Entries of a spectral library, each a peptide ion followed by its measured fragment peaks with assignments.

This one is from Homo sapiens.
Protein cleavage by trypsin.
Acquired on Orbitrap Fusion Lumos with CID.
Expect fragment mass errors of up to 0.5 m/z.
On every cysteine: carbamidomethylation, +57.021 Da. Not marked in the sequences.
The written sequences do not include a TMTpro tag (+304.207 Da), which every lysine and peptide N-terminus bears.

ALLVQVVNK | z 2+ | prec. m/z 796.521
451.45 ... 289 "y1"
548.44 ... 809
565.43 ... 386 "y2"
566.31 ... 245
605.35 ... 392
661.57 ... 360
662.02 ... 779
664.54 ... 265 "y3"
701.46 ... 301 "b4"
705.45 ... 547
719.48 ... 291
724.64 ... 312
736.60 ... 236
737.48 ... 999
763.58 ... 385 "y4"
778.55 ... 310
779.06 ... 435
784.57 ... 313
785.06 ... 280
785.47 ... 279
787.54 ... 377 "prec-H2O^2+"
787.98 ... 286
826.98 ... 377
829.40 ... 242 "b5"
855.51 ... 616
891.63 ... 279 "y5"
920.06 ... 764
920.49 ... 864
947.66 ... 394
963.03 ... 741
980.72 ... 262
990.66 ... 293 "y6"
1067.66 ... 664
1188.82 ... 416
1209.67 ... 233
1322.75 ... 624
1409.70 ... 264
1431.96 ... 346
1432.91 ... 405
1466.70 ... 427
ID confidence: 99%

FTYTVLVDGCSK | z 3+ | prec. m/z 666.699
341.07 ... 144
429.14 ... 536
451.35 ... 999 "y1"
452.26 ... 176
515.36 ... 358 "b6^2+"
515.86 ... 230
522.47 ... 250
538.43 ... 460 "y2"
539.44 ... 148 "y2 13C"
564.81 ... 430 "b7^2+"
565.13 ... 209
565.57 ... 613
566.87 ... 173
567.35 ... 112
569.38 ... 196
593.49 ... 440
623.44 ... 345
627.43 ... 136
630.81 ... 582
650.87 ... 137
651.30 ... 287 "b9^2+"
655.07 ... 175
655.56 ... 186
658.13 ... 389
706.45 ... 126
706.89 ... 204
729.35 ... 482
731.46 ... 288
732.00 ... 215
740.43 ... 342
741.38 ... 117
754.49 ... 192
755.42 ... 166
766.46 ... 122
811.51 ... 215
870.49 ... 260 "y5"
871.52 ... 133 "y5 13C"
882.51 ... 279
916.57 ... 116 "b5"
917.61 ... 119
ID confidence: 99%

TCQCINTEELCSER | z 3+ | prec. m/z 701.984
382.30 ... 183
391.23 ... 205 "y3"
427.74 ... 269 "b4^2+"
438.78 ... 263
451.32 ... 363
484.31 ... 211 "b5^2+"
551.25 ... 354 "y4"
560.17 ... 150
560.65 ... 194
591.86 ... 212 "b7^2+"
647.43 ... 529 "b8-H2O^2+"
664.35 ... 230 "y5"
665.63 ... 267
666.38 ... 239 "a3"
669.32 ... 181
669.94 ... 609
670.42 ... 399
684.49 ... 999
689.97 ... 220
690.43 ... 398
692.89 ... 199
693.43 ... 407
712.38 ... 194
720.83 ... 153 "b9^2+"
721.33 ... 168
763.37 ... 149
777.33 ... 359 "b10^2+"
778.01 ... 217
793.35 ... 308 "y6"
854.39 ... 184 "b4"
857.44 ... 212 "b11^2+"
922.40 ... 170 "y7"
967.47 ... 327 "b5"
1023.50 ... 158 "y8"
1081.59 ... 161 "b6"
1119.48 ... 201 "y9-H2O"
1120.55 ... 184
1137.55 ... 183 "y9"
1242.65 ... 249
1244.66 ... 169
ID confidence: 99%